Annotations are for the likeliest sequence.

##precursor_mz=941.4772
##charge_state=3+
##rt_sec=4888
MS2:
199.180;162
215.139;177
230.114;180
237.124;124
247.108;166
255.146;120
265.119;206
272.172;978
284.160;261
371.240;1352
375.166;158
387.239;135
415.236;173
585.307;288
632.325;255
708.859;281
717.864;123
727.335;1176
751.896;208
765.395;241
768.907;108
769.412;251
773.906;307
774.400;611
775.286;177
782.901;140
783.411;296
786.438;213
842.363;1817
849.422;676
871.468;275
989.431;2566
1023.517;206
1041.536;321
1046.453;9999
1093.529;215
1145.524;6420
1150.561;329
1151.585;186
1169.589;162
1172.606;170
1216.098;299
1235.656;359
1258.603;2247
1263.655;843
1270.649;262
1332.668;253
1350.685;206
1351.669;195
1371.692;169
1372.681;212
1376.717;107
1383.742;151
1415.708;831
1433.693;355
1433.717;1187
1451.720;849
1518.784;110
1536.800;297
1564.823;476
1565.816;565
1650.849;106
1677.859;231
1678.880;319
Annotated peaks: 272.172 -> y2; 371.240 -> y3; 727.335 -> y7; 842.363 -> y8; 989.431 -> y9; 1046.453 -> y10; 1145.524 -> y11; 1258.603 -> y12; 1371.692 -> y13; 265.119 -> b2; 849.422 -> b8; 1093.529 -> b10; 1150.561 -> b11; 1263.655 -> b12; 632.325 -> b12++; 1350.685 -> b13; 1451.720 -> b14; 1564.823 -> b15; 782.901 -> b15++; 255.146 -> y2-NH3; 1270.649 -> y25-H2O++; 247.108 -> b2-H2O; 375.166 -> b3-H2O; 1332.668 -> b13-H2O; 1433.717 -> b14-H2O; 717.864 -> b14-NH3++; 773.906 -> b15-H2O++; 774.400 -> b15-NH3++; 237.124 -> a2; 1235.656 -> a12; 215.139 -> int(TL); 230.114 -> int(TQ); 415.236 -> int(PFGI); 1565.816 -> b15 iso1
Hits: {"YTQSGGVRPFGISTLIVGFDN[Ammonia-loss]GSDVPR": "favoured"}
Observed mass: 2821.410 Da

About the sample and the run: Source organism: Sordaria macrospora. Sample details: strain: R19027 (wild type); genotype: wild type; genome: PRJNA391581; material: mycelium; time: 7 days; medium: BMM liquid medium; method: trypsin digestion, pH 8. The proteins were cleaved with trypsin.